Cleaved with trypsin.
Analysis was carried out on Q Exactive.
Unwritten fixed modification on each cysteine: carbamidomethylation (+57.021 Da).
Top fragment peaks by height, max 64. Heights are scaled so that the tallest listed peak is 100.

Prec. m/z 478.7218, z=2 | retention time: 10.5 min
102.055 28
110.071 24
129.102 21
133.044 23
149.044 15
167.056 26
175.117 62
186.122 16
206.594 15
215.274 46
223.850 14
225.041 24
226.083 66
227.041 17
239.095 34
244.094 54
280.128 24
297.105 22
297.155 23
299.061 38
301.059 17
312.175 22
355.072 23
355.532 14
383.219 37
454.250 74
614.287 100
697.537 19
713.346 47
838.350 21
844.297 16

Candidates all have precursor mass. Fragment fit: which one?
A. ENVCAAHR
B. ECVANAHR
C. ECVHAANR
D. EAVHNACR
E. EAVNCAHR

Candidate A, ENVCAAHR. Matching the b and y ions to the spectrum gives 7 for A, 3 for B, 1 for C, 1 for D and 3 for E.

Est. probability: 99%
Fragment annotation: 614.287 is y5; 454.250 is y4; 226.083 is b2-H2O; 175.117 is y1; 244.094 is b2; 713.346 is y6; 383.219 is y3; 102.055 is a1; 110.071 is imm. H; 133.044 is imm. C(cam); 312.175 is y2